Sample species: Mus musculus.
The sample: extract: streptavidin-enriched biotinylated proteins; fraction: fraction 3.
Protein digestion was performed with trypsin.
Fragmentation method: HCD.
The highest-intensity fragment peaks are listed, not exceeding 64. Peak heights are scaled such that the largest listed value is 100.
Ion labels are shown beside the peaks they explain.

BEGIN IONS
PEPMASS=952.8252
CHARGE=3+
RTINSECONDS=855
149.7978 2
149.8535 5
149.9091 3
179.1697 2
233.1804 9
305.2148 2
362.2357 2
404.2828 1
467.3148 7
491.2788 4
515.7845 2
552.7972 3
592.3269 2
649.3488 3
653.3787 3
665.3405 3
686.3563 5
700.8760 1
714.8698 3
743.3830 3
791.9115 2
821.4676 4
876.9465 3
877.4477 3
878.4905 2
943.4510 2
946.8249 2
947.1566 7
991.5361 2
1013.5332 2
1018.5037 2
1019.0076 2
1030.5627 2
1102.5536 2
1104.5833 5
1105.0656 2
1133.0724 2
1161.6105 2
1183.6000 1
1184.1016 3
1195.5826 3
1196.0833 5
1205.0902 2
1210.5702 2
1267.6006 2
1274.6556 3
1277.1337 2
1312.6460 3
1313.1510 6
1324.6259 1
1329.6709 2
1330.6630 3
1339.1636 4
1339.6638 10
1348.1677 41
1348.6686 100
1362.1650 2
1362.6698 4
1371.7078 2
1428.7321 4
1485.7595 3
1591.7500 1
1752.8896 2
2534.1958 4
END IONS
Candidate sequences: unassigned
Neutral mass: 2855.454 Da